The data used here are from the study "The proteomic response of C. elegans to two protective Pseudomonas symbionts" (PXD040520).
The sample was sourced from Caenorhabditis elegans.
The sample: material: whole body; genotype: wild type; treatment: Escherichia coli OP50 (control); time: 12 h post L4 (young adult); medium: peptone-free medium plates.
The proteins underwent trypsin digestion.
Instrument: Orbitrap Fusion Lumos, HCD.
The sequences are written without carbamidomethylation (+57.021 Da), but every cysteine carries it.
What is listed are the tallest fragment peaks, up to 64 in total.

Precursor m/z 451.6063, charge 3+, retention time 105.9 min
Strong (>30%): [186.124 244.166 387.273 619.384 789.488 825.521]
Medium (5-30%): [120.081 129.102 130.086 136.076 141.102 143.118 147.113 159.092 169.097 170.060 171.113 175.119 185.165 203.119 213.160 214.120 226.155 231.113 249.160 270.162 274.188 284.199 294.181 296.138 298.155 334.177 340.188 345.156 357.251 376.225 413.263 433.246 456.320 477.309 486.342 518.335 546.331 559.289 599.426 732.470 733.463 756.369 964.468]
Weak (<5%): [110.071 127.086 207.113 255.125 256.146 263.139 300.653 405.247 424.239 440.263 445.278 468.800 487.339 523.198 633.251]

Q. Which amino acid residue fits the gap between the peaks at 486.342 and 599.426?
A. The observed gap, 113.084, agrees with the residue mass of leucine or isoleucine (L/I), 113.084.

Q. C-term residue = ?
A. Arginine (R)

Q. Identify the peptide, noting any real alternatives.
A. NVWKPELVLVR [confident]

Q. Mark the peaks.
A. y7 = 825.521, a2 = 186.124, y3 = 387.273, y4 = 486.342, y1 = 175.119, y5 = 599.426, imm W = 159.092, y2 = 274.188, y8++ = 477.309, y7++ = 413.263, int. PEL = 340.188, b2 = 214.120, y8-NH3++ = 468.800
Probably mixed in: LGLYVLPK [z=2] - y1 = 147.113, b2 = 171.113, y2 = 244.166, b3 = 284.199, y3 = 357.251, y4 = 456.320, b5 = 546.331, y5 = 619.384, y6 = 732.470, y7 = 789.488